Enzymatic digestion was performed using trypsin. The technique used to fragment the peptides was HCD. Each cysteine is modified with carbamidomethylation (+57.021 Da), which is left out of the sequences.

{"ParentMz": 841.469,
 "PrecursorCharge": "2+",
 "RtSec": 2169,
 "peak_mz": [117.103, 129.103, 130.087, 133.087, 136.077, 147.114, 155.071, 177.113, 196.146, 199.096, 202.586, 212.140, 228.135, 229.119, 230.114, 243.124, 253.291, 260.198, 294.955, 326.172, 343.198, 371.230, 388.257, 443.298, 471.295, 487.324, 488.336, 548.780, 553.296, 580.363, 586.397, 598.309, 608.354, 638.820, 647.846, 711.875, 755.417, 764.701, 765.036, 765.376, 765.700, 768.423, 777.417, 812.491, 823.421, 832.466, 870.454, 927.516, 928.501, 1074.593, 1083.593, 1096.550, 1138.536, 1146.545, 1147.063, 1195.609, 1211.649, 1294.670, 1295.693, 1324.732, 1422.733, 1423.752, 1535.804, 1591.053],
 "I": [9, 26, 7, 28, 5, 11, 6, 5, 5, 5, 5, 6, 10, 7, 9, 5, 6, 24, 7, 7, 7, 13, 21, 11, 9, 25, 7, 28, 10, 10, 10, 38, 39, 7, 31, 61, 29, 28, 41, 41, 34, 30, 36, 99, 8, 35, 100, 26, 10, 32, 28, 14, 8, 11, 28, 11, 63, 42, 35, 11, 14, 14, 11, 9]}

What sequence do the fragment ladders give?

Taking the precursor at m/z 841.469 with its charge of 2+, we get a neutral mass of 1680.923 Da.

Start at 19.018 (water plus a proton) and follow the y series from the C-terminus:
y1 147.114: +128.096 = K
y2 260.198: +113.084 = L/I
y3 388.257: +128.059 = Q
y4 487.324: +99.067 = V
y5 586.397: +99.073 = V
y7 812.491: +226.094 = maybe E + P; order not shown
y8 927.516: +115.025 = D
y9 1074.593: +147.077 = F
y10 1211.649: +137.056 = H
y11 1324.732: +113.083 = L/I
Taking the last y ion from MH+ leaves 357.20 = an unread stretch

b series (read from the N-terminus; start 1.007, a proton):
b? 471.295: +470.288 = an unread stretch
b? 608.354: +137.059 = H
b? 755.417: +147.063 = F
b? 870.454: +115.037 = D
b? 1096.550: +226.096 = maybe E + P; order not shown
b? 1195.609: +99.059 = V
b? 1294.670: +99.061 = V
b? 1422.733: +128.063 = Q
b? 1535.804: +113.071 = L/I
Whole peptide (MH+, less water) minus the last b ion: 128.12 = K

Combined: <gap 357.20>LHFD<gap 226.096>VVQLK. These steps give only the mass of each gap. L = Leu or Ile.

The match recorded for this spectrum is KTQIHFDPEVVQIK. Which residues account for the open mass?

KTQ accounts for the 357.20 gap (calc. 357.201).
PE accounts for the 226.096 gap (calc. 226.095).
Its calculated mass is 1680.920 Da, and the precursor gives 1680.923.

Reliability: very high
Peak identities:
870.454: b7
812.491: y7
1211.649: y10
711.875: b12²⁺
1294.670: b11
608.354: b5
598.309: b10²⁺
777.417: y13²⁺
832.466: precursor-H2O²⁺
1074.593: y9
647.846: b11²⁺
768.423: b13²⁺
755.417: b6
548.780: b9²⁺
927.516: y8
129.103: y1-H2O
487.324: y4
260.198: y2
388.257: y3
1096.550: b9
1422.733: b12
371.230: y3-NH3
147.114: y1
443.298: a4
1324.732: y11
1535.804: b13
1195.609: b10
580.363: a5
553.296: internal-PEVVQ
586.397: y5
228.135: internal-VQ
471.295: b4
230.114: internal-TQ
229.119: internal-EV
326.172: internal-PEV
130.087: y1-NH3
343.198: internal-TQI
212.140: b2-H2O